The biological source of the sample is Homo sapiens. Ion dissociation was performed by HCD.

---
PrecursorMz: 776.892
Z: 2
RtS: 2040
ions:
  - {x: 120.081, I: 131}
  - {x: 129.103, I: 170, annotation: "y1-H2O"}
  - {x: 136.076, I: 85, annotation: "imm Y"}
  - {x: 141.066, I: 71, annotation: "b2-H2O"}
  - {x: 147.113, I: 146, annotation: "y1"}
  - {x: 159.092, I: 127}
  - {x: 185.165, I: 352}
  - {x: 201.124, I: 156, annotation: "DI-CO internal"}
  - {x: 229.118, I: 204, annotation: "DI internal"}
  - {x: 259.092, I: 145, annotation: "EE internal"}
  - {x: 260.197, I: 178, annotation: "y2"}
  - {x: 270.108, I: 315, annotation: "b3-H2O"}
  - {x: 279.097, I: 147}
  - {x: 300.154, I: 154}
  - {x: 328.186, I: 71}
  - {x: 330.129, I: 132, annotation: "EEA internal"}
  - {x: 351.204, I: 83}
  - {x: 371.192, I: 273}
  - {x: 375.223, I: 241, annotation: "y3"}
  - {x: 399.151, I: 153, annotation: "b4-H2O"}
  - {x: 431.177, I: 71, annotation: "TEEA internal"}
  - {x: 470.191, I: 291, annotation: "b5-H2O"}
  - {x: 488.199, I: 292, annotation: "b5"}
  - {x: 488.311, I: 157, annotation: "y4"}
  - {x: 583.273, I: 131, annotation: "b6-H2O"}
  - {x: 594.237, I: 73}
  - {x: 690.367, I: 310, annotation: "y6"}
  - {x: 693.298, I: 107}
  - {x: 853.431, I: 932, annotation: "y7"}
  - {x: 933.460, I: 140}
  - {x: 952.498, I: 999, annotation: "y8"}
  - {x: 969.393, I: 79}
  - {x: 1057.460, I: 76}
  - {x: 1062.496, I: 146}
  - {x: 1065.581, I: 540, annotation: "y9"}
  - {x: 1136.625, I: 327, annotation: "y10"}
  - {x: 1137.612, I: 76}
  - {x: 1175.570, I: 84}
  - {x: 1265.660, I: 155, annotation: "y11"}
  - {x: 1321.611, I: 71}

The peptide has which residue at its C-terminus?
Lysine (K)

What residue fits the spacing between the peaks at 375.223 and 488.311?
The peaks are 113.088 apart, matching leucine or isoleucine (L/I) with residue mass 113.084.

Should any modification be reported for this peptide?
No modification to report.

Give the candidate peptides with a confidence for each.
  GTEEAIVYSDIDLK (0.99)

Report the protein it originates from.
Omega-amidase NIT2 (NIT2, Q9NQR4), residues 236 to 249.

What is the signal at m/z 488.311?
What appears at m/z 488.311 is y4, namely the last 4 residues (IDLK), charge 1+.

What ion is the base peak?
m/z 952.498 = y8; the last 8 residues (VYSDIDLK), charge 1+.